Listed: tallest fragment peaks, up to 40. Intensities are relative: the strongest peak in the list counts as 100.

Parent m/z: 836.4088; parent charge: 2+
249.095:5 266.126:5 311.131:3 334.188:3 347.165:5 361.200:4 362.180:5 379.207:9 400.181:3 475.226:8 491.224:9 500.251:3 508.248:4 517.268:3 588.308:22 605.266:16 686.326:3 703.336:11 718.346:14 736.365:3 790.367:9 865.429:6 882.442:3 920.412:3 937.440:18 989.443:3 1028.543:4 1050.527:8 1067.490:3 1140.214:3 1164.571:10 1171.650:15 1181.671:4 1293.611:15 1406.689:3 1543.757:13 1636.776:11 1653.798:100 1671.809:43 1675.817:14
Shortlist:
- QHIENLFSDLQDGR, probability 99%
Precursor mass error: +1.1 ppm; Bond coverage: 11 of 13; Organism: Homo sapiens; Observed mass: 1670.803 Da; Residues whose order the peaks leave open: D12-R14
Peak annotations:
249.095 5 b2-NH3
266.126 5 b2
311.131 3 ?
334.188 3 ?
347.165 5 y3
361.200 4 b3-H2O
362.180 5 b3-NH3
379.207 9 b3
400.181 3 ?
475.226 8 y4
491.224 9 b4-NH3
500.251 3 ?
508.248 4 b4
517.268 3 ?
588.308 22 y5
605.266 16 b5-NH3
686.326 3 ?
703.336 11 y6
718.346 14 b6-NH3
736.365 3 ?
790.367 9 y7
865.429 6 b7-NH3
882.442 3 b7
920.412 3 y8-NH3
937.440 18 y8
989.443 3 ?
1028.543 4 ?
1050.527 8 y9
1067.490 3 b9-NH3
1140.214 3 ?
1164.571 10 y10
1171.650 15 ?
1181.671 4 ?
1293.611 15 y11
1406.689 3 y12
1543.757 13 y13
1636.776 11 ?
1653.798 100 ?
1671.809 43 precursor
1675.817 14 ?

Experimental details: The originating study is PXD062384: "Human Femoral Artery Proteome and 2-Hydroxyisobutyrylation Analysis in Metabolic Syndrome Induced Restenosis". organism=Homo sapiens. Digestion was done with trypsin. The data come from timsTOF Pro. The peak lists were processed by MaxQuant, which moves fragments of known charge to their 1+ m/z.